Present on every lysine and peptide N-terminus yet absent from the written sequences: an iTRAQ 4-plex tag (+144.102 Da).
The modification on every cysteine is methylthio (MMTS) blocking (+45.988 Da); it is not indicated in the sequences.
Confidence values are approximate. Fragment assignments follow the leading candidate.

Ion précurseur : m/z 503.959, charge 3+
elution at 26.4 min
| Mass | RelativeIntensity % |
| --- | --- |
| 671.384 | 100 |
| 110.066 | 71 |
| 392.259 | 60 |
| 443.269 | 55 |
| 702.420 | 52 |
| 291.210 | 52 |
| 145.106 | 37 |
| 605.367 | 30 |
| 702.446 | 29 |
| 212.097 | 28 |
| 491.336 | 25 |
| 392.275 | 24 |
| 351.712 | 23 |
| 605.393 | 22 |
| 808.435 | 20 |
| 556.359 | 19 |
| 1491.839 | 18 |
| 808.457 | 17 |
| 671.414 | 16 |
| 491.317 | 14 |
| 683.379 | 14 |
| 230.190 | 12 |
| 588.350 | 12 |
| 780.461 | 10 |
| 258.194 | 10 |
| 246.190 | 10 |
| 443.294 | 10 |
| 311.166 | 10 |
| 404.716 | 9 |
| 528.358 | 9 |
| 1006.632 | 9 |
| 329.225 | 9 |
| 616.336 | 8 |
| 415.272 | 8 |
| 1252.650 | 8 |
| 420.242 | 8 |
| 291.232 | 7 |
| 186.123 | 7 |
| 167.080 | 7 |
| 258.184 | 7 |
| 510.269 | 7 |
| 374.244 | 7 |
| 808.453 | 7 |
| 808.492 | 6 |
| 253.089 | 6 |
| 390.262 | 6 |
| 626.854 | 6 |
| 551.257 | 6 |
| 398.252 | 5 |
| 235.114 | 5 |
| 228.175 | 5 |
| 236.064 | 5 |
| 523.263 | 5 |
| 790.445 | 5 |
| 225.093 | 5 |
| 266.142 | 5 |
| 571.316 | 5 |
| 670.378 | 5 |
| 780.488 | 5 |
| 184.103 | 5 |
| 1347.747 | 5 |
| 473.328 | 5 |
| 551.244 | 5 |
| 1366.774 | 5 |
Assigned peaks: y1 +K at 291.21 | y2 +T at 392.26 | y3 +V at 491.34 | y4 +N at 605.37 | y5 +P at 702.42 | y5++ at 351.71 | y6++ +H at 420.24 | y10 at 1252.65 | y10++ at 626.85 | b1 +I at 258.19 | b2 +A at 329.23 | b3 +N at 443.27 | b4 +L at 556.36 | b5 +D at 671.38 | b6 +H at 808.44 | b6++ at 404.72 | b8++ +PN at 510.27 | y2-H2O at 374.24 | y3-H2O at 473.33 | y4-NH3 at 588.35 | b6-H2O at 790.45 | a3 at 415.27 | a4 at 528.36 | int(DH) at 253.09 | int(PNV) at 311.17
First choice: IANLDHPNVTK
Assignment confidence: confident, 99%
Molecular formula: C61[13C]6H112N18[15N]2O19
Measured neutral mass: 1508.855 Da
Order not shown by the fragments: none

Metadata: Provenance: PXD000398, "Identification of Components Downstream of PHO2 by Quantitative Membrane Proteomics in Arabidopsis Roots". Sample origin: Arabidopsis thaliana. The sample: material: root; fraction: SCX fraction 48. Enzyme used for proteolysis: trypsin. The instrument was TripleTOF 5600.